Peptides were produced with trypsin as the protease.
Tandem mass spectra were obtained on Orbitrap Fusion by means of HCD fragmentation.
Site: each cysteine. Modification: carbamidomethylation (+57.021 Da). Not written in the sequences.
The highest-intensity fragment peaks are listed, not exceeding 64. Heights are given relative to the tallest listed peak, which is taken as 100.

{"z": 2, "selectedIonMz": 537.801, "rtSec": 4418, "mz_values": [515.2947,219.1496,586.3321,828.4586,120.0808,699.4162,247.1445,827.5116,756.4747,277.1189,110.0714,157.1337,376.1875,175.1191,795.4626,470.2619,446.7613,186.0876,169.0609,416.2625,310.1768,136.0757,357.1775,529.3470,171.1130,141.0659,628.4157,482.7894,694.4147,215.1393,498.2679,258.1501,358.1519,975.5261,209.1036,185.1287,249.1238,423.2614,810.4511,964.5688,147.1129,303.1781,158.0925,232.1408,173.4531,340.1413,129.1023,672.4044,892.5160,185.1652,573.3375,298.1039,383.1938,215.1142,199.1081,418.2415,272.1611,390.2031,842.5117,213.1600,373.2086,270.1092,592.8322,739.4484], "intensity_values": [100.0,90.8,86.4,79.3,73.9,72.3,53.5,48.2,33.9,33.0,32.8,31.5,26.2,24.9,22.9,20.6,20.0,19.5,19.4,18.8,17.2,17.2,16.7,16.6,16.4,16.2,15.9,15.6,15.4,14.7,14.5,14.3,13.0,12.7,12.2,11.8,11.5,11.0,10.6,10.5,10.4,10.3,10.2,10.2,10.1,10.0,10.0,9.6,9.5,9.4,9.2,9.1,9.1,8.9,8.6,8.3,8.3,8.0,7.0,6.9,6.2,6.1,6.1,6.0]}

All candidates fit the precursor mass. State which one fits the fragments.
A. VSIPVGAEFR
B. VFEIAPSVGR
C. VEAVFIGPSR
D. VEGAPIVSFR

B, i.e. VFEIAPSVGR. The b and y ions that match come to 2 for A, 11 for B, 2 for C and 3 for D.

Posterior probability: 99%
Peak annotations: 120.0808 [Imm-F]; 157.1337 [internal IA-CO]; 158.0925 [y(1)-NH3]; 175.1191 [y(1)]; 185.1287 [internal IA]; 215.1142 [y(2)-NH3]; 219.1496 [a(2)]; 232.1408 [y(2)]; 247.1445 [b(2)]; 249.1238 [internal FE-CO]; 258.1501 [y(5)++]; 277.1189 [internal FE]; 376.1875 [b(3)]; 390.2031 [internal FEI]; 418.2415 [y(4)]; 498.2679 [y(5)-NH3]; 515.2947 [y(5)]; 586.3321 [y(6)]; 699.4162 [y(7)]; 810.4511 [y(8)-H2O]; 828.4586 [y(8)]; 975.5261 [y(9)]
Likely also present: ANELGYHAQVILAGR (3+, m/z 537.96): 186.0876 [b(2)]; 303.1781 [y(3)]; 416.2625 [y(4)]; 529.3470 [y(5)]; 628.4157 [y(6)]; 756.4747 [y(7)]; 827.5116 [y(8)]; 964.5688 [y(9)]